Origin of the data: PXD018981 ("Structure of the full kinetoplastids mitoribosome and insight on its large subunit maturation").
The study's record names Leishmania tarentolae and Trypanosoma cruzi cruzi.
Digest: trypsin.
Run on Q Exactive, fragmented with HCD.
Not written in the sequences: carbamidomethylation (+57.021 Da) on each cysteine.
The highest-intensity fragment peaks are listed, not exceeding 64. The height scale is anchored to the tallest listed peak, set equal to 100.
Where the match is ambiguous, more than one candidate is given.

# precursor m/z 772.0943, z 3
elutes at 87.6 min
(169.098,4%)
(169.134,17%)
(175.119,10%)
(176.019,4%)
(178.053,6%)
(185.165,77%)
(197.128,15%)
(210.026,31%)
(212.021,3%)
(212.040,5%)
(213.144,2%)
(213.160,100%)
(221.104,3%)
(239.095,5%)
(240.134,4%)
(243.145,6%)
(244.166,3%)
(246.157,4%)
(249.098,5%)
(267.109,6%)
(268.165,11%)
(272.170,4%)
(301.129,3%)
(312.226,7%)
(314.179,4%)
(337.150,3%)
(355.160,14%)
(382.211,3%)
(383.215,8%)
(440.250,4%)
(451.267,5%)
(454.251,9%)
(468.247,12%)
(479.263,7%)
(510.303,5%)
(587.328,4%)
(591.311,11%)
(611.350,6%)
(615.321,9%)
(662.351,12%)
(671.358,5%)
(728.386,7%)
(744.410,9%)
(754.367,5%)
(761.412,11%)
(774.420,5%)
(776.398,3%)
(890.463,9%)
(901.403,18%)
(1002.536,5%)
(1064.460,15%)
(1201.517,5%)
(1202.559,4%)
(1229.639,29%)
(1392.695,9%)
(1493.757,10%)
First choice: VIVPVANKTYPLEEVAHAHAR (confidence 99%)
Calculated mass: 2313.2593 Da; Matched intensity: 63%; Bond coverage: 13 of 20; Taxon: Leishmania tarentolae; Measured neutral mass: 2313.261 Da; Order taken from the database: V1-I2, P4-K8, P11-E13
Assignments:
mz,ion
175.119,y(1)
246.157,y(2)
383.215,y(3)
454.251,y(4)
591.311,y(5)
662.351,y(6)
761.412,y(7)
890.463,y(8)
1229.639,y(11)
615.321,y(11)(2+)
1392.695,y(12)
1493.757,y(13)
213.160,b(2)
312.226,b(3)
185.165,a(2)
169.134,int(VP-CO)
197.128,int(VP)
243.145,int(NK)
268.165,int(PVA)
382.211,int(PVAN)
510.303,int(PVANK)
611.350,int(PVANKT)
Likely also present: LVEHYFFQCSRG, 2+, precursor 771.86. Ions: b(4) 479.263, y(7) 901.403, y(8) 1064.460, y(9) 1201.517